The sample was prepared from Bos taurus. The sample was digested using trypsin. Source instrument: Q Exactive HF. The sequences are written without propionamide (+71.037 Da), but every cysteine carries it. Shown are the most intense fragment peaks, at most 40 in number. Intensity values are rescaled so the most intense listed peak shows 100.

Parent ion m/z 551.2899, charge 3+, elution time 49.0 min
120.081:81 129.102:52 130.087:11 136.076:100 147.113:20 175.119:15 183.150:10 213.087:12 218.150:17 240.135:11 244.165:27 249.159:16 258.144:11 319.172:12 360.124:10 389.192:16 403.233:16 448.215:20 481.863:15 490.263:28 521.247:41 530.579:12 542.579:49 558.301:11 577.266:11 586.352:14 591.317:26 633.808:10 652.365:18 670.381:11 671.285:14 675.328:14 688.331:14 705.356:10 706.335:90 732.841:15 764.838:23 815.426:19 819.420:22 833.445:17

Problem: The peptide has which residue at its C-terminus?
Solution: Lysine, symbol K.

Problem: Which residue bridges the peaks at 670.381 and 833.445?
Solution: The spacing of 163.064 matches tyrosine (Y), whose residue mass is 163.063.

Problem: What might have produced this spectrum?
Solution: {"EKELGLYLN(deam)TSGQAK": "99%"}

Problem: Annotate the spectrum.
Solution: 136.076 = imm(Y); 706.335 = y7; 129.102 = y1-H2O; 490.263 = y5; 591.317 = y6; 819.420 = y8; 147.113 = y1; 815.426 = b7-H2O; 652.365 = b6-H2O; 833.445 = b7; 218.150 = y2; 403.233 = y4; 688.331 = y7-H2O; 258.144 = b2; 130.087 = y1-NH3; 240.135 = b2-H2O; 670.381 = b6

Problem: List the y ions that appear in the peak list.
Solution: y1, y2, y4, y5, y6, y7 and y8.